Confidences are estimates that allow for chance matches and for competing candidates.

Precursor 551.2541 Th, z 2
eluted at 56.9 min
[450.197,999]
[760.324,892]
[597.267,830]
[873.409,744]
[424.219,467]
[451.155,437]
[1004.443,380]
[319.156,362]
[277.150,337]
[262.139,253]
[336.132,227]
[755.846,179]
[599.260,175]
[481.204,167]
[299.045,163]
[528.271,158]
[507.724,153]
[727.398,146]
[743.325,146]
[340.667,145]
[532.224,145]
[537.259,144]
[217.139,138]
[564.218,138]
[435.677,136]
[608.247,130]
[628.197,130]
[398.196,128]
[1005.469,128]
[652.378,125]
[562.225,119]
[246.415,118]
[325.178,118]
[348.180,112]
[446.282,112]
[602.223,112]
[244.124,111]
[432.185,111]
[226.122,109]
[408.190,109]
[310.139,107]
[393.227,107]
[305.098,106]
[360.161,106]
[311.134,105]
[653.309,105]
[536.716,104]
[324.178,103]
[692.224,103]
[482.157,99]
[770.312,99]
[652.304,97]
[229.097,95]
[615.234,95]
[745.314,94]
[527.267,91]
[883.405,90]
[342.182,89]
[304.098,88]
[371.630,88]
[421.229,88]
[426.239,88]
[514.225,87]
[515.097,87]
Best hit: PMLYFMGDK
Reliability: 99%
Competing matches: nothing close
Calculated monoisotopic mass: 1100.5035 Da
Share of listed intensity explained: 52%
Peptide ends: one end was not made by the enzyme
Residues the ladder does not order: D8-K9
Peak identities: 229.097 -> b2 | 244.124 -> y2-H2O | 262.139 -> y2 | 277.150 -> LY internal | 311.134 -> YF internal | 319.156 -> y3 | 324.178 -> b3-H2O | 336.132 -> FMG internal | 342.182 -> b3 | 408.190 -> MLY internal | 424.219 -> LYF internal | 432.185 -> y4-H2O | 450.197 -> y4 | 597.267 -> y5 | 652.304 -> b5 | 760.324 -> y6 | 873.409 -> y7 | 1004.443 -> y8

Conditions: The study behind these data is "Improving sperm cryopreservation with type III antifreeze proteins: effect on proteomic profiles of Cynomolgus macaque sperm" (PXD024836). Conditions of this sample: organism: Macaca fascicularis; material: sperm. Proteins were digested with trypsin. Spectra were acquired on timsTOF Pro.